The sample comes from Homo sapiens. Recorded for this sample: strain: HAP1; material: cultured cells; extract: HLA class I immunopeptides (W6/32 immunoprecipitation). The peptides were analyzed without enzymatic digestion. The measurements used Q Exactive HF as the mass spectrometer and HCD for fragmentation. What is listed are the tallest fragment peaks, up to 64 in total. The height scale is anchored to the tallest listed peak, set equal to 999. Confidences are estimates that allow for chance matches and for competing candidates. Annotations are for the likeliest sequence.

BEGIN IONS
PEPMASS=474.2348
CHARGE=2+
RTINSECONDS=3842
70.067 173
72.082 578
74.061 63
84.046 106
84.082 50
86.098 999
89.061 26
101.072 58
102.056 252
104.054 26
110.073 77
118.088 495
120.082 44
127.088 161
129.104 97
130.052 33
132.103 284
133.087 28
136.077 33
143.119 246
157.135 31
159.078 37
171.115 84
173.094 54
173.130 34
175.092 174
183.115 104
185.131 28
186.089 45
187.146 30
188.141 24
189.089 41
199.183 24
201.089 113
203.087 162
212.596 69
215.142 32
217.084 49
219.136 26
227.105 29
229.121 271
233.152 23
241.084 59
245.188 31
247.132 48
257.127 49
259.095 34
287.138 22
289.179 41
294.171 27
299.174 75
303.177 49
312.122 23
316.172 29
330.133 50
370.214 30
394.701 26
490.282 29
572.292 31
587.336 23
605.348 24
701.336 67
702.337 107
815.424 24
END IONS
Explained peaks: 72.08 -> imm. V, 84.05 -> imm. E-H2O, 86.10 -> imm. L/I, 101.07 -> imm. Q, 102.06 -> imm. E, 104.05 -> imm. M, 118.09 -> y1, 143.12 -> LG-CO internal, 171.12 -> LG internal, 173.09 -> AE-CO internal, 175.09 -> a2, 186.09 -> GQ internal, 201.09 -> AE internal, 203.09 -> b2, 229.12 -> y2-H2O, 241.08 -> EE-H2O internal, 247.13 -> y2, 257.13 -> GQA internal, 259.10 -> EE internal, 299.17 -> LGQ internal, 312.12 -> AEE-H2O internal, 316.17 -> b3, 330.13 -> AEE internal, 370.21 -> LGQA internal, 572.29 -> b6, 701.34 -> b7
Peptide call: AMLGQAEEV (99%)
Modifications: none
Molecular formula: C39H66N10O15S
Calculated monoisotopic mass: 946.4430 Da
Mass error: +12.7 ppm
Explained intensity: 67%
Bond coverage: 5 of 8
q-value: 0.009